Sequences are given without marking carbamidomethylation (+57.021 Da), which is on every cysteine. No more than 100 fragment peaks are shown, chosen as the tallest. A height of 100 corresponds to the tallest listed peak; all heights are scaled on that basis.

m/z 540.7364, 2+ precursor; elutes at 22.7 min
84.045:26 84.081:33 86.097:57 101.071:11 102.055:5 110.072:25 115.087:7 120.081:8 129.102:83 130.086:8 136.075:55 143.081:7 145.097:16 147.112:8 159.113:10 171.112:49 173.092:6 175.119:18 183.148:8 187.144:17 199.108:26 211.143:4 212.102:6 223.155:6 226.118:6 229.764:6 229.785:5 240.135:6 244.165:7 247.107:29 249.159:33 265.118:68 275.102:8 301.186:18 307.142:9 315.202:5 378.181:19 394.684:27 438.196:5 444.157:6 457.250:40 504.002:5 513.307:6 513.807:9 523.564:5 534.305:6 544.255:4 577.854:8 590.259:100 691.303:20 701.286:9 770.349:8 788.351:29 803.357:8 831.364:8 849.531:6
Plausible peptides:
- EYPTPDACK (secure)
Monoisotopic mass: 1079.4594 Da | Precursor error: -1.0 ppm | From protein: SAG-related sequence SRS20A (TGGT1_285870, S7UNS7) | Residues the ladder does not order: E1-Y2
Assignments: y1 +K at 147.112 | y2 +C at 307.142 | y3 +A at 378.181 | y4^2 +D at 247.107 | y5 +P at 590.259 | y6 +T at 691.303 | y7 +P at 788.351 | y7^2 at 394.684 | y1-18 at 129.102 | y1-17 at 130.086 | y7-18 at 770.349 | b2-18 at 275.102 | a1 at 102.055 | a2 at 265.118 | PDAC internal at 444.157 | Imm-E-18 at 84.045 | Imm-K-17 at 84.081 | Imm-Y at 136.075

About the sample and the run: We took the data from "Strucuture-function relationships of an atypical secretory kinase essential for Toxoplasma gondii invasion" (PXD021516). Organism of origin: Toxoplasma gondii GT1. The peptides come from proteins digested with trypsin. The experiment used Q Exactive Plus as its mass spectrometer.